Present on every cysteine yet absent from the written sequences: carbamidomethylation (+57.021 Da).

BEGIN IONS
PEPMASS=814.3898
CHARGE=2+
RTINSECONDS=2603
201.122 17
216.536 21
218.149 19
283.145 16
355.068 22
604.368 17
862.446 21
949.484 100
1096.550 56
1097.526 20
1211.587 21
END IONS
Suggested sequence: ISDTDFSEETTALAK [0.99]
Modified residues: none; Calculated monoisotopic mass: 1626.7625 Da; Error: +1.6 ppm; Share of listed intensity explained: 76%
Fragment assignments: y2 +AK = 218.149, y6 = 604.368, y8 +EE = 862.446, y9 +S = 949.484, y10 +F = 1096.550, y11 +D = 1211.587, b2 +IS = 201.122

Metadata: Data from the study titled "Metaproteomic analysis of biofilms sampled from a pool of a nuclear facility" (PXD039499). Sample details: organism: biofilm bacterial community (Sphingomonas, Caulobacter, Acidovorax); material: biofilm scraped from pool wall; setting: storage pool for radioactive materials in a nuclear facility. Enzymatic digestion was performed using trypsin. The peptides were measured on Q Exactive HF.